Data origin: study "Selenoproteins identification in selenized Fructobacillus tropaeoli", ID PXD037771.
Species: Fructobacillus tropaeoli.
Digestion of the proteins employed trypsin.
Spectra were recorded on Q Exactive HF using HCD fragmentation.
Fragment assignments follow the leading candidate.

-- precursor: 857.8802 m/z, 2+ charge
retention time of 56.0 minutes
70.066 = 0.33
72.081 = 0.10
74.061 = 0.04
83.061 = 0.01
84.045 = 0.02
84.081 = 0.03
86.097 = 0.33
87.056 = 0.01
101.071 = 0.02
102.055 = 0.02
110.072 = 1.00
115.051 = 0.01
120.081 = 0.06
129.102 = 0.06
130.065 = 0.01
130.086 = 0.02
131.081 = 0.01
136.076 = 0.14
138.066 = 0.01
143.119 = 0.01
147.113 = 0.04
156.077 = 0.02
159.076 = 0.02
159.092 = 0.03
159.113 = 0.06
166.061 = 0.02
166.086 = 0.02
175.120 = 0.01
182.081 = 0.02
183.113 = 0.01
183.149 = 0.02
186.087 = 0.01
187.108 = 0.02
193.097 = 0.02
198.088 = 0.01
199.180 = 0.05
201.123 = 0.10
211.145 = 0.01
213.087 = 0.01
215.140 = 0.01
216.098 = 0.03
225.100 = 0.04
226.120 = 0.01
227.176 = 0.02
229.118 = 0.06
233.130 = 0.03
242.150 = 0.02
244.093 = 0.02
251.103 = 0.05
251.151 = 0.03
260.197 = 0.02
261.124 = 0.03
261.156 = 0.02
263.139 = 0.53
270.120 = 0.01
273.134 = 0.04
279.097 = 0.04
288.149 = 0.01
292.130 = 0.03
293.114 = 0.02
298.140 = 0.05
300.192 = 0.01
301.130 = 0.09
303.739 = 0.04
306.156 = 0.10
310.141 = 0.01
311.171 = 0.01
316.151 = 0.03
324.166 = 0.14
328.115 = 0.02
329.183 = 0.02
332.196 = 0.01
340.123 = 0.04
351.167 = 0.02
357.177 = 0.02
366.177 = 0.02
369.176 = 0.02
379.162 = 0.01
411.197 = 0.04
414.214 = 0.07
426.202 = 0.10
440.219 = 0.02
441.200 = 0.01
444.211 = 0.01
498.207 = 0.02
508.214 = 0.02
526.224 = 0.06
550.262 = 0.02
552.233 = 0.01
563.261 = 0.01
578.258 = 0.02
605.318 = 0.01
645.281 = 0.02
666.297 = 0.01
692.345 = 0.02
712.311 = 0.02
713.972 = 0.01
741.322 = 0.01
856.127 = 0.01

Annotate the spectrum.
70.066 Imm-P, 72.081 Imm-V, 86.097 Imm-L/I, 110.072 Imm-H, 120.081 Imm-F, 136.076 Imm-Y, 159.092 Imm-W, 159.113 a2, 166.086 y1, 187.108 b2, 201.123 internal DI-28, 213.087 internal PD, 225.100 internal HS, 229.118 internal DI, 233.130 internal YP-28, 251.151 internal IH, 261.124 internal YP, 263.139 y2, 273.134 internal HY-28, 301.130 internal HY, 306.156 b3-18, 324.166 b3, 328.115 internal PDD, 340.123 internal HSD, 366.177 internal DIH, 411.197 b4, 414.214 internal IHY, 426.202 y3, 441.200 internal PDDI, 508.214 b5-18, 526.224 b5, 563.261 y4, 578.258 internal PDDIH, 645.281 b11^2, 712.311 b6, 741.322 internal PDDIHY

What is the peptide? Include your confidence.
1) SVHSDWPDDIHYPF (99%)

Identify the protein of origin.
IMP dehydrogenase/GMP reductase (GuaB) (R53137_KAKDMLNK_00532, A0ABM9MRT8), residues 190 to 203; it is shared, with other genes numbering 1.

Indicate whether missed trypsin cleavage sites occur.
There are none.

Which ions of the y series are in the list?
y1, y2, y3 and y4.